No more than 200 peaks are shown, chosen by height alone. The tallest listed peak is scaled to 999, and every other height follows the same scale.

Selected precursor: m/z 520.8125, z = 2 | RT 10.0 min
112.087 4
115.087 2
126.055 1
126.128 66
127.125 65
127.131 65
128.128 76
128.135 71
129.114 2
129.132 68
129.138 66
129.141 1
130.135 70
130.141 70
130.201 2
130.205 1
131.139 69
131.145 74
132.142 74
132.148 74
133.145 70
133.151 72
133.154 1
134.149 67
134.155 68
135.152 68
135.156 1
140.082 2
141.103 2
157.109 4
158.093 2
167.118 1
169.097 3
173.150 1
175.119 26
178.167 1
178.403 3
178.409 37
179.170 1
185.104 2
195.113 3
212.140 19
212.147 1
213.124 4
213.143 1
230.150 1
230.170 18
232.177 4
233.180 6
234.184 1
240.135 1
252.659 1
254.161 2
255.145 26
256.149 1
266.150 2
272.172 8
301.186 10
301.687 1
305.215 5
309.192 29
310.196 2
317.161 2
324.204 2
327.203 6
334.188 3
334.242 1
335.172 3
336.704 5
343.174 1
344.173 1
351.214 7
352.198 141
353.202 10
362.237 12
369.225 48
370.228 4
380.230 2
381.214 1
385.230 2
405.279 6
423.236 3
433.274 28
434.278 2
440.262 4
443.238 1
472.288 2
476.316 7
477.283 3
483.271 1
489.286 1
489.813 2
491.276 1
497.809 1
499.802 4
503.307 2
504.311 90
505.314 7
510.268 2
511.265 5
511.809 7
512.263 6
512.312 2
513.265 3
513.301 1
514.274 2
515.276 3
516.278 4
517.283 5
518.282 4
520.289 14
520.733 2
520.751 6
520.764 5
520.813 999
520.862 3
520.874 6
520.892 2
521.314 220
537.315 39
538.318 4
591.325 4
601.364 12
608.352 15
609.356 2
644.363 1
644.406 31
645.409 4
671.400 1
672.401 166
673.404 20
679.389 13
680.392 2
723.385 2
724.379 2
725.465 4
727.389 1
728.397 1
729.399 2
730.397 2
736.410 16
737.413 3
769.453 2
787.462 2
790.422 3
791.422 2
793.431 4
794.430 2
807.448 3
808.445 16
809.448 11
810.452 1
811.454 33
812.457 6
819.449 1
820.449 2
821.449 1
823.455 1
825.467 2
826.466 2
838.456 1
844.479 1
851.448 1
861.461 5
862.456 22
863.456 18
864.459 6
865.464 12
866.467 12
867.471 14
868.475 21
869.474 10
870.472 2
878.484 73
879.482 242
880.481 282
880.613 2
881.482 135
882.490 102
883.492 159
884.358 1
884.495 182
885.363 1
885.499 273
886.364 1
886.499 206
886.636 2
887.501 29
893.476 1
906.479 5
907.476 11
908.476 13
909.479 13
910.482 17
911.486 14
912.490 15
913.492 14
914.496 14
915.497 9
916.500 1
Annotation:
112.09 R-NH3 immonium
126.13 tag reporter
127.13 tag reporter
127.13 tag reporter
128.13 tag reporter
128.14 tag reporter
129.11 R immonium
129.13 tag reporter
129.14 tag reporter
129.14 tag reporter
130.14 tag reporter
130.14 tag reporter
131.14 tag reporter
131.15 tag reporter
132.14 tag reporter
132.15 tag reporter
133.15 tag reporter
133.15 tag reporter
133.15 tag reporter
134.15 tag reporter
134.16 tag reporter
135.15 tag reporter
135.16 tag reporter
157.11 y1-H2O
158.09 y1-NH3
175.12 y1
240.14 internal-AAP
254.16 y2-H2O
255.15 y2-NH3
256.15 y2-NH3 iso1
266.15 internal-PAP
272.17 y2
305.22 whole tag
334.24 a1
351.21 y3-H2O
352.20 y3-NH3
353.20 y3-NH3 iso1
362.24 b1
369.23 y3
370.23 y3 iso1
405.28 a2
423.24 y4-NH3
433.27 b2
434.28 b2 iso1
440.26 y4
476.32 a3
504.31 b3
505.31 b3 iso1
511.81 prec-H2O^2
512.31 prec-H2O^2 iso1
520.81 prec^2
537.32 y5
538.32 y5 iso1
591.33 y6-NH3
601.36 b4
608.35 y6
609.36 y6 iso1
644.41 a5
645.41 a5 iso1
672.40 b5
673.40 b5 iso1
679.39 y7
680.39 y7 iso1
769.45 b6
Shortlist:
1. (tmtpro)-GAAPAPPR	99%
Mods: a TMTpro tag on the N-terminus | Elemental formula: C40[13C]7H78N12[15N]2O12 | Precursor mass error: +0.5 ppm | Matched intensity: 54% | Bond coverage: 7 of 7 | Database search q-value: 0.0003 | Species: Homo sapiens | Residues whose order the peaks leave open: none

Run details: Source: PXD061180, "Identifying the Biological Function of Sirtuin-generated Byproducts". The sample derives from Homo sapiens. Sample details: strain: HCT116; material: cell lysate; extract: soluble fraction after 48-58 °C heat gradient; multiplexed treatments: water control, O-acetyl-ADP-ribose, ADP-ribose, nicotinamide, NAD, AMP (1 mM each). The proteins underwent trypsin digestion. Mass spectrometer Orbitrap Fusion Lumos, fragmentation HCD.